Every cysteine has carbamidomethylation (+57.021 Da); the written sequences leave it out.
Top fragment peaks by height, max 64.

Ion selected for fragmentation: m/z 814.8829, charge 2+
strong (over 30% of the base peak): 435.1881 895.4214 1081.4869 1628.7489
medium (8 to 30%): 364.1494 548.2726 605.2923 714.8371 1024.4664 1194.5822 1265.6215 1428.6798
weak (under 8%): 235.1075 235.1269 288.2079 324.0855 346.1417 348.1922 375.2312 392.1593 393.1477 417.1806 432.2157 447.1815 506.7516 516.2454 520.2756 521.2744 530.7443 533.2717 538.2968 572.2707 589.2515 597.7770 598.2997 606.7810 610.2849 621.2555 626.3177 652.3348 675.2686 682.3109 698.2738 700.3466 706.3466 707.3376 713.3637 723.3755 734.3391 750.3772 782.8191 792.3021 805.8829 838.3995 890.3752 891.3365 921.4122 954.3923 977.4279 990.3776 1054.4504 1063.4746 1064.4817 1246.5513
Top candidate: AEYAIGEGN[+0.9840]ANYSIR
Certainty: near certain
Chemical formula: C70H105N19O26; Theoretical neutral mass: 1627.7478 Da; Error: +2.1 ppm; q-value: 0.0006; Precursor neutral mass: 1627.751 Da; Order taken from the database: A1-E2, I14-R15
Interpreted peaks:
- 1081.49: y10
- 895.42: y8
- 1628.75: prec
- 435.19: b4
- 548.27: b5
- 1194.58: y11
- 1428.68: y13
- 1265.62: y12
- 605.29: b6
- 1024.47: y9
- 714.84: y13^2
- 364.15: b3
- 652.33: y5
- 734.34: b7
- 838.40: y7
- 521.27: y4-17
- 706.35: y6-17
- 288.21: y2
- 1064.48: y10-17
- 417.18: b4-18
- 235.11: int(YA)
- 375.23: y3
- 348.19: int(YAI)
- 520.28: a5
- 1063.47: y10-18
- 977.43: b10
- 346.14: b3-18
- 805.88: prec-18^2
- 723.38: y6
- 538.30: y4

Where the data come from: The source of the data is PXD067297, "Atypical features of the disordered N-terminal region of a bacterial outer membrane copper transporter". The sample is from Caulobacter vibrioides NA1000. The sample: strain: NA1000; medium: PYE. The digest was prepared with trypsin. The mass spectrometer used for acquisition was timsTOF Pro.